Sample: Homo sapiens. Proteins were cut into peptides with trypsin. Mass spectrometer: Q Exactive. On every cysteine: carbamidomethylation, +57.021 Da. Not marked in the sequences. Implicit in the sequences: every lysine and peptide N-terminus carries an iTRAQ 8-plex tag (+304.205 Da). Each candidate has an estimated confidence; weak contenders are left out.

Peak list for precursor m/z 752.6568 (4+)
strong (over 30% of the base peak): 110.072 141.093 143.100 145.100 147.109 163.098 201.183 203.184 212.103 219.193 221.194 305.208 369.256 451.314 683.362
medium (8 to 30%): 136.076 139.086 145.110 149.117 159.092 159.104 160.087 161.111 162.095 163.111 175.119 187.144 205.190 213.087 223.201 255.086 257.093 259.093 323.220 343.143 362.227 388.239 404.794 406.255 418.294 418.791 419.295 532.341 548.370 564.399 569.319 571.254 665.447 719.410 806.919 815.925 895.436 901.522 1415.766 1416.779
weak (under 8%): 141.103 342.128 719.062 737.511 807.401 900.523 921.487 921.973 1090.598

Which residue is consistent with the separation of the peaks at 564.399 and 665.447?
They sit 101.048 apart, and that matches threonine (T) (residue mass 101.048).

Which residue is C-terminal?
That is lysine (K).

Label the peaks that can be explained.
mz,ion
136.08,imm. Y
305.21,intact tag
342.13,internal PDE
343.14,internal PNM
406.26,b1
451.31,y1
564.40,y2
569.32,b2
571.25,internal PNMID
665.45,y3
683.36,b3
806.92,b9-18(2+)
807.40,b9-17(2+)
815.93,b9(2+)
895.44,b5
921.49,b11(2+)

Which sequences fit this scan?
1. TYNPDESSKPNMIDAATLK (99%)

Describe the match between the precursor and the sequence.
The calculated m/z equals 752.6598; accordingly, the error equals -4.0 ppm.

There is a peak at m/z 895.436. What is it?
Ion b5 is the peak at m/z 895.436: the first 5 residues (TYNPD), charge 1+.

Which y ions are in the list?
y1, y2 and y3.

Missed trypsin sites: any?
Missed sites: 0.